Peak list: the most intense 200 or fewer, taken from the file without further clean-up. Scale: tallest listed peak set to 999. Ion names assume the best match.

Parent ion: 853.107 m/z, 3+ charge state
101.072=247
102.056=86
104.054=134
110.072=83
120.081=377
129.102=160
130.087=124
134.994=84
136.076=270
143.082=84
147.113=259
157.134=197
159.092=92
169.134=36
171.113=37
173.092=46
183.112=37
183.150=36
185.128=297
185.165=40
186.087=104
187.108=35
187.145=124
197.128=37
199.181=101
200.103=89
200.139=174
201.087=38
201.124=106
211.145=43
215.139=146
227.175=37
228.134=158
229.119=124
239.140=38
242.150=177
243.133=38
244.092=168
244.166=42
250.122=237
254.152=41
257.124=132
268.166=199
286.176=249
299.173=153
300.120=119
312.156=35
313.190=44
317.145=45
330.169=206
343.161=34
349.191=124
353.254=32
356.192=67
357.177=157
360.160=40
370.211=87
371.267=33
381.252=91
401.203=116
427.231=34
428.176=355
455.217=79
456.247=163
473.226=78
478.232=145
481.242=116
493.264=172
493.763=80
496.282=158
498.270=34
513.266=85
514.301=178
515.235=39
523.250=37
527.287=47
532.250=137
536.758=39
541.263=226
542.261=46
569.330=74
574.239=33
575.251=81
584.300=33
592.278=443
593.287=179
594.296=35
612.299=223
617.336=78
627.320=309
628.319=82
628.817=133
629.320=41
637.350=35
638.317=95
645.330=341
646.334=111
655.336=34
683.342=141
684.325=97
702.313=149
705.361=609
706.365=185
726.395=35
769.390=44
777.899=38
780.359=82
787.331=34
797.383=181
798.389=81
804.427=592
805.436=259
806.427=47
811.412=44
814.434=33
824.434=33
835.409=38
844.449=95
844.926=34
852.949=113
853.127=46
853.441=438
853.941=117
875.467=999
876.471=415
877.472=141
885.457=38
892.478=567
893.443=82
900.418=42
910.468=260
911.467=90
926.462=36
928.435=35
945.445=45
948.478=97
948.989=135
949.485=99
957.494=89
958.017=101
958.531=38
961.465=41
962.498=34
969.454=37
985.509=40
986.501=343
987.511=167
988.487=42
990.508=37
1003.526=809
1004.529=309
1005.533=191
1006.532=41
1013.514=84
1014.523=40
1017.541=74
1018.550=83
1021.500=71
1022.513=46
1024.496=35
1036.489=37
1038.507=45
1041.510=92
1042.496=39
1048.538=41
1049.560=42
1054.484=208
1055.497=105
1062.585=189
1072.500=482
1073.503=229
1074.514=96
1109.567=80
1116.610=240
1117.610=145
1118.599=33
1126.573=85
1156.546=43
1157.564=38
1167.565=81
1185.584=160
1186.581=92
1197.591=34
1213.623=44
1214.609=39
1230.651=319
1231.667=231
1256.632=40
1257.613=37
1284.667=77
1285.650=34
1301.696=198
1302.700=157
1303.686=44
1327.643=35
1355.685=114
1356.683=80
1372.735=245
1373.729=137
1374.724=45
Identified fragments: 101.072 imm(Q) | 102.056 imm(E) | 104.054 imm(M) | 129.102 y1-18 | 130.087 y1-17 | 143.082 int. AA | 147.113 y1 | 157.134 a2 | 171.113 int. AV | 173.092 int. AT | 185.128 b2 | 186.087 int. AN | 187.145 int. TL-28 | 197.128 int. TL-18 | 200.103 int. QA | 200.139 int. NL-28 | 201.124 int. LD-28 | 215.139 int. TL | 228.134 int. NL | 229.119 int. LD | 242.150 int. QI | 244.092 int. DQ | 250.122 y2 | 257.124 int. AAN | 268.166 b3-18 | 286.176 b3 | 299.173 int. ANL | 300.120 int. PSD | 312.156 int. TLD-18 | 313.190 int. QIA | 330.169 int. TLD | 343.161 int. NEV | 349.191 y3 | 356.192 int. NLQ | 357.177 int. DQI | 360.160 int. LDM | 370.211 int. IAAN | 381.252 b4-18 | 401.203 int. ATLD | 427.231 int. ANLQ | 428.176 int. PSDQ | 456.247 int. VINE | 478.232 y4 | 493.264 y9-18^2 | 493.763 y9-18^2 13C | 496.282 b5-18 | 541.263 int. PSDQI | 542.261 int. PSDQI 13C | 575.251 y5-17 | 592.278 y5 | 612.299 int. PSDQIA | 617.336 a6 | 627.320 b6-18 | 628.319 b6-18 13C | 629.320 b6-18 13C2 | 645.330 b6 | 646.334 b6 13C | 705.361 y6 | 706.365 y6 13C | 804.427 y7 | 805.436 y7 13C | 875.467 y8 | 876.471 y8 13C | 877.472 y8 13C2 | 948.478 y18-17^2 | 985.509 y9-18 | 986.501 y9-17 | 987.511 y9-17 13C | 1003.526 y9 | 1004.529 y9 13C | 1005.533 y9 13C2 | 1006.532 y9 13C3 | 1013.514 y19-18^2 | 1054.484 b10-18 | 1055.497 b10-18 13C | 1072.500 b10 | 1073.503 b10 13C | 1074.514 b10 13C2 | 1116.610 y10 | 1117.610 y10 13C | 1167.565 b11-18 | 1185.584 b11 | 1186.581 b11 13C | 1213.623 y11-17 | 1230.651 y11 | 1256.632 b12 | 1284.667 y12-17 | 1301.696 y12 | 1302.700 y12 13C | 1372.735 y13 | 1373.729 y13 13C | 1374.724 y13 13C2
Possible sequences:
  IATLDMPSDQIAANLQAVINEVCK (confidence 99%)
Modifications: none | Elemental formula: C109H185N29O37S2 | From protein: Large ribosomal subunit protein uL1m (Mrpl1, Q99N96) | Position in protein: 262-285

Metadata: The sample was prepared from Mus musculus. The sample: strain: C57BL/10J; extract: SDS lysate, MED FASP LysC and trypsin digest. The proteins underwent trypsin digestion. The instrument was Q Exactive HF, and the fragmentation method was HCD.